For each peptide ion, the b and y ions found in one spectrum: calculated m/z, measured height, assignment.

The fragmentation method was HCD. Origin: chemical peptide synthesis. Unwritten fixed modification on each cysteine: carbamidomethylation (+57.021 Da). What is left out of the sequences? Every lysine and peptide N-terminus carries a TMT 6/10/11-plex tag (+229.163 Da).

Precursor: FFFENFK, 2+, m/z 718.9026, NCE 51
(376.276,24) <y1> | (377.239,100) <b1> | (523.344,10) <y2> | (524.307,42) <b2> | (637.387,4) <y3> | (671.375,12) <b3> | (766.430,2) <y4> | (800.418,5) <b4> |
(914.461,2) <b5>

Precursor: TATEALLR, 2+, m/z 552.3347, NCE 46
(175.119,90) <y1> | (288.203,8) <y2> | (331.218,17) <b1> | (401.287,4) <y3> | (402.255,16) <b2> | (472.324,22) <y4> | (503.303,22) <b3> | (601.367,5) <y5> |
(632.345,100) <b4> | (703.382,70) <b5> | (773.452,8) <y7> | (816.466,10) <b6>

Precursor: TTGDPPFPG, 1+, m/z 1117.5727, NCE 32
(173.092,3) <y2> | (331.218,3) <b1> | (432.266,2) <b2> | (489.287,3) <b3> | (514.266,22) <y5> | (604.314,100) <b4> | (701.367,4) <b5> | (798.419,2) <b6> |
(945.488,5) <b7>